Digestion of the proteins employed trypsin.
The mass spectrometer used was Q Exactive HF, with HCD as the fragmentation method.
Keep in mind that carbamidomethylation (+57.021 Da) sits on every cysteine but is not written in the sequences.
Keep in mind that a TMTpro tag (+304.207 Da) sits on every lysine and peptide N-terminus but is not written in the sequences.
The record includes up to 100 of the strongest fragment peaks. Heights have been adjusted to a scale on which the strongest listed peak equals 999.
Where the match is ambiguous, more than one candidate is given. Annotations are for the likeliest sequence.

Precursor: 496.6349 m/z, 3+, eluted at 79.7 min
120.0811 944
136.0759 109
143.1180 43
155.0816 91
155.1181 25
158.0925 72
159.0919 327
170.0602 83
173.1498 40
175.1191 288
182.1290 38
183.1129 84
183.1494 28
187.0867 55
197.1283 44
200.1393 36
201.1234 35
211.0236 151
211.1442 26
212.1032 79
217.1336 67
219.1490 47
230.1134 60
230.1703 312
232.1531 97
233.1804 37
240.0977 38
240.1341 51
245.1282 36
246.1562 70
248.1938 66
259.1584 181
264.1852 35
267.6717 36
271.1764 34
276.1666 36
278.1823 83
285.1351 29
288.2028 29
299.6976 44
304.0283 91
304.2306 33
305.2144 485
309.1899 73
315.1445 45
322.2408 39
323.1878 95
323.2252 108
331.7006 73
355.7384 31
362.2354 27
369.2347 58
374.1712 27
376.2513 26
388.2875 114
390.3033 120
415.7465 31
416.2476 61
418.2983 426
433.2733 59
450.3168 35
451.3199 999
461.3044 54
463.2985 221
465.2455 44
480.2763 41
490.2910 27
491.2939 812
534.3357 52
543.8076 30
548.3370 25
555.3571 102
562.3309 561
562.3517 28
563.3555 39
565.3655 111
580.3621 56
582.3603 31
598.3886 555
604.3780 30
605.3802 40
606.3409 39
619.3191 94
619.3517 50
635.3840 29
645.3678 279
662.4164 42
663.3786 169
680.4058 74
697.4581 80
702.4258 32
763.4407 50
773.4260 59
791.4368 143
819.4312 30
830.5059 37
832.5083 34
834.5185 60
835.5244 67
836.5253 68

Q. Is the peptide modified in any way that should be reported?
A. None.

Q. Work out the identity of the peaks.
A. 451.32 [y1 +K]; 598.39 [y2 +F]; 299.70 [y2 2+]; 697.46 [y3 +V]; 491.29 [b1 +W]; 562.33 [b2 +A]; 663.38 [b3 +T]; 791.44 [b4 +Q]; 645.37 [b3-H2O]; 773.43 [b4-H2O]; 463.30 [a1]; 534.34 [a2]; 635.38 [a3]; 763.44 [a4]; 212.10 [TQ-H2O internal]; 230.11 [TQ internal]; 120.08 [Imm-F]; 159.09 [Imm-W]; 305.21 [cleaved tag]

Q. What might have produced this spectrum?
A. {"WATQVFK": "very high"}

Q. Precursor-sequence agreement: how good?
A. From the calculated m/z, 496.6337, an error of +2.4 ppm follows.